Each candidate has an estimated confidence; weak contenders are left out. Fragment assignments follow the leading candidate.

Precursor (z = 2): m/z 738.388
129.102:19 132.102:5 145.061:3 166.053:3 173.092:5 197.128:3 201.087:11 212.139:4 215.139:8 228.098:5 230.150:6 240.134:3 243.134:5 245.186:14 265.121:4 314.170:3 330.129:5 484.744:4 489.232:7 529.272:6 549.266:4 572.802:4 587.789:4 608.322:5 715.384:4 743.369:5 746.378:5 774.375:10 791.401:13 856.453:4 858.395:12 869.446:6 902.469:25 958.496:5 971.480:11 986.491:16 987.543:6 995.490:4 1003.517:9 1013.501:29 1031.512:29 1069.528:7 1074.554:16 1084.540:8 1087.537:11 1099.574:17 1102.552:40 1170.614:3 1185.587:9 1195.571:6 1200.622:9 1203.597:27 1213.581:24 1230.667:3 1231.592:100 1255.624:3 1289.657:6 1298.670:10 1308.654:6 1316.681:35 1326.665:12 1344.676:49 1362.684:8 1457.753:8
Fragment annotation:
- y1 +L, 132.102
- y2 +L, 245.186
- y8, 987.543
- y10 +KD, 1230.667
- b2 +GS, 145.061
- b5 +TKD, 489.232
- b7 +RE, 774.375
- b8 +K, 902.469
- b9 +E, 1031.512
- b10 +A, 1102.552
- b11 +E, 1231.592
- b12 +L, 1344.676
- b3-H2O, 228.098
- b9-H2O, 1013.501
- b10-H2O, 1084.540
- b11-H2O, 1213.581
- b12-H2O, 1326.665
- a7, 746.378
- a9, 1003.517
- a10, 1074.554
- a11, 1203.597
- a12, 1316.681
- internal-EA-CO, 173.092
- internal-EA, 201.087
- internal-TK-H2O, 212.139
- internal-EL-CO, 215.139
- internal-TK, 230.150
- internal-EL, 243.134
- internal-AEL, 314.170
- internal-EAE, 330.129
- internal-KDRE, 529.272
Leading candidate: GSTKDREKEAELL 99%
Mods: none | Calculated monoisotopic mass: 1474.7627 Da | Backbone bonds with an ion: 9 of 12 | Observed mass: 1474.761 Da

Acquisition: Organism: Caenorhabditis elegans. Conditions of this sample: strain: syp-4::ha(ie29); gfp::cosa-1(meIs8); genotype: HA-tagged SYP-4, GFP-tagged COSA-1; material: meiotic nuclei from germline; time: young adult (48 hours after L1); medium: peptone-enriched nematode growth medium with E. coli OP50; treatment: bait: anti-HA antibody (SYP-4::HA); extract: anti-HA immunoprecipitation, in-gel digestion. Digestion of the proteins employed chymotrypsin.